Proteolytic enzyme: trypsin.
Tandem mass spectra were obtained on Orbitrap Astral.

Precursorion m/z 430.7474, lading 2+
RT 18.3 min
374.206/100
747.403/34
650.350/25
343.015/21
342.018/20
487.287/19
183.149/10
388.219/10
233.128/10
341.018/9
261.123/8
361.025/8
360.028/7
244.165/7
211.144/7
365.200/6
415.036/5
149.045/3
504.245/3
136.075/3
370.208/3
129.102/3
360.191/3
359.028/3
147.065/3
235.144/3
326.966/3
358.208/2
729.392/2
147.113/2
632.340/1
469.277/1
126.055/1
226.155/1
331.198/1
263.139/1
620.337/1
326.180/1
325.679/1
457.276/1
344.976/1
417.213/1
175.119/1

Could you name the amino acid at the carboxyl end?
K = lysine.

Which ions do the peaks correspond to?
374.206 = b3 | 747.403 = y7 | 650.350 = y6 | 487.287 = y5 | 183.149 = a2 | 388.219 = y4 | 233.128 = internal-PY-CO | 261.123 = internal-PY | 244.165 = y2 | 211.144 = b2 | 365.200 = y7-H2O²⁺ | 504.245 = internal-PYVGS | 136.075 = imm Y | 370.208 = y4-H2O | 129.102 = y1-H2O | 360.191 = internal-PYV | 235.144 = y5-H2O²⁺ | 729.392 = y7-H2O | 147.113 = y1 | 632.340 = y6-H2O | 469.277 = y5-H2O | 226.155 = y2-H2O | 331.198 = y3 | 263.139 = internal-YV | 325.679 = y6²⁺ | 417.213 = internal-PYVG

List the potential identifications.
1. IPYVGSPK: almost certain

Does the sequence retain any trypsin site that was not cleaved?
There are none.